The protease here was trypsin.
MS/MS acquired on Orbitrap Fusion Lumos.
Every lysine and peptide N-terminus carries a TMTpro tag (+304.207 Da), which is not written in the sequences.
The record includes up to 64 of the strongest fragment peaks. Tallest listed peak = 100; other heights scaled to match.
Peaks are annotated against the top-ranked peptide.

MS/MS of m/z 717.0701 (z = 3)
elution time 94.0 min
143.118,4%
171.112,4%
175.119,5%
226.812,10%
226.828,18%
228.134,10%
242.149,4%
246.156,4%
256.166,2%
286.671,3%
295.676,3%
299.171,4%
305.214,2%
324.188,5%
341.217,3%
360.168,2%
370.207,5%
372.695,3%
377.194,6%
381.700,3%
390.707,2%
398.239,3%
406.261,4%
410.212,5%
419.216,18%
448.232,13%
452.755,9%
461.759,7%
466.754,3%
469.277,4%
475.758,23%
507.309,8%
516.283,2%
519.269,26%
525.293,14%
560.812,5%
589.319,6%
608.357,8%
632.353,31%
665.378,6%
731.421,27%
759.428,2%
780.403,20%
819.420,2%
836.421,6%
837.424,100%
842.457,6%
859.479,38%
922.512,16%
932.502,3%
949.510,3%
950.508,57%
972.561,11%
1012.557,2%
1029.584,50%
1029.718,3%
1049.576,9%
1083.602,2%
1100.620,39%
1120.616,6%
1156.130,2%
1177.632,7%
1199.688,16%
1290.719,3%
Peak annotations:
y1 +R: 175.119
y2 +A: 246.156
y3 +M: 377.194
y4 +A: 448.232
y5 +A: 519.269
y6 +L: 632.353
y7 +V: 731.421
y8 +Q: 859.479
y9 +L: 972.561
y10 +G: 1029.584
y11 +A: 1100.620
y12 +V: 1199.688
b1 +T: 406.261
b2 +T: 507.309
b3 +T: 608.357
b4 +G: 665.378
b5 +D: 780.403
b6 +G: 837.424
b7 +I: 950.508
b8 +V: 1049.576
b9 +A: 1120.616
b10 +G: 1177.632
b11 +L: 1290.719
y3-NH3: 360.168
y8-NH3: 842.457
y10-NH3: 1012.557
y11-NH3: 1083.602
b6-H2O: 819.420
b7-H2O: 932.502
a7: 922.512
internal GI-CO: 143.118
internal GI: 171.112
internal QV: 228.134
internal LQ: 242.149
internal LAA: 256.166
internal GLQ: 299.171
internal LQV: 341.217
internal AGLQ: 370.207
internal GLQV: 398.239
intact tag: 305.214
Match: TTTGDGIVAGLQVLAAMAR (99%)
Precursor mass error: -0.6 ppm
Cleavages seen: 18 of 18
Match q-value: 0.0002